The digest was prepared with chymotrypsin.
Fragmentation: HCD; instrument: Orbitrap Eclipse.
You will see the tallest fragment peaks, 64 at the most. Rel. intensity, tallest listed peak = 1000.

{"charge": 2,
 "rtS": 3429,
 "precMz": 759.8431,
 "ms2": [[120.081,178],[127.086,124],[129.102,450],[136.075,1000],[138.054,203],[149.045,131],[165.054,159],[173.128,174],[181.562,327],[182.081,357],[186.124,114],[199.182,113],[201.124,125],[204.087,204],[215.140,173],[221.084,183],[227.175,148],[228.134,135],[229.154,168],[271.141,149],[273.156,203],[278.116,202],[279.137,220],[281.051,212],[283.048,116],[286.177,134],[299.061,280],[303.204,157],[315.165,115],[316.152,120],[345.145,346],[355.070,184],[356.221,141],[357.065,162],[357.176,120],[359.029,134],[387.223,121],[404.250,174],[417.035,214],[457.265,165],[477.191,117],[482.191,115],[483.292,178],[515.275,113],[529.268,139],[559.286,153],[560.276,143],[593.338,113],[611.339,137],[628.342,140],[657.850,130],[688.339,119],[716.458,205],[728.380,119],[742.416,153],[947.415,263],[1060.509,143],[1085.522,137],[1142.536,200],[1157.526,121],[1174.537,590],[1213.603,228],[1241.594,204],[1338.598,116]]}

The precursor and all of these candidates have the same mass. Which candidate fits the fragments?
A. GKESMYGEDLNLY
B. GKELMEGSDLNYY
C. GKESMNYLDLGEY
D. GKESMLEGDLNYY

B

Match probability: 0.99
Annotated peaks: 136.075 (immonium Y); 1174.537 (b11); 182.081 (y1); 345.145 (y2); 947.415 (b9); 559.286 (b5); 1060.509 (b10); 1157.526 (b11-NH3); 316.152 (int SDL); 688.339 (b6); 315.165 (b3); 186.124 (b2)